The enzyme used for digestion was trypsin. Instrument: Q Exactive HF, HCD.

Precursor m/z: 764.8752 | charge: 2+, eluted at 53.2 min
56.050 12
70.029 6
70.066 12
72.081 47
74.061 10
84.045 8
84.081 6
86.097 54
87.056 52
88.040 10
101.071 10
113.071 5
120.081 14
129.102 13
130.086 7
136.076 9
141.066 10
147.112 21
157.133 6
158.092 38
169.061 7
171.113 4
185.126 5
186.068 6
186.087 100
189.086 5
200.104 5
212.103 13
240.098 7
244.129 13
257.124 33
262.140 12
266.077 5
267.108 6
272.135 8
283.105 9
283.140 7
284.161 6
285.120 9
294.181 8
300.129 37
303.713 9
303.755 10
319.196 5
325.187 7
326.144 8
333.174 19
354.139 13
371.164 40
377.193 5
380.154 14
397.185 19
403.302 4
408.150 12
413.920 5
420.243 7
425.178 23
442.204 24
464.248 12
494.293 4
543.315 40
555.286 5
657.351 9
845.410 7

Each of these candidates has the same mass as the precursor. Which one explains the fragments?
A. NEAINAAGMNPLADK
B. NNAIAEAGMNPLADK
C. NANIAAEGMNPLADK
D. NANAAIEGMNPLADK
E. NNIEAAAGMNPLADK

Candidate D, NANAAIEGMNPLADK. The number of matched b and y ions is 6 for A, 7 for B, 9 for C, 11 for D and 6 for E.

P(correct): 99%
Annotated peaks:
- 186.087: b2+
- 86.097: immonium L/I
- 87.056: a1+
- 543.315: y5+
- 371.164: b4+
- 158.092: a2+
- 300.129: b3+
- 257.124: int. ANA
- 442.204: b5+
- 425.178: b5-NH3+
- 147.112: y1+
- 333.174: y3+
- 212.103: int. NP
- 354.139: b4-NH3+
- 129.102: y1-H2O+
- 244.129: y2-H2O+
- 70.066: immonium P
- 262.140: y2+
- 88.040: immonium D
- 657.351: y6+
- 283.105: b3-NH3+
- 272.135: a3+
- 84.045: immonium E-H2O
- 325.187: int. NPL
- 845.410: y8+
- 169.061: b2-NH3+
- 130.086: y1-NH3+
- 157.133: int. AI-CO
- 84.081: immonium K-NH3
- 555.286: b6+
- 185.126: int. AI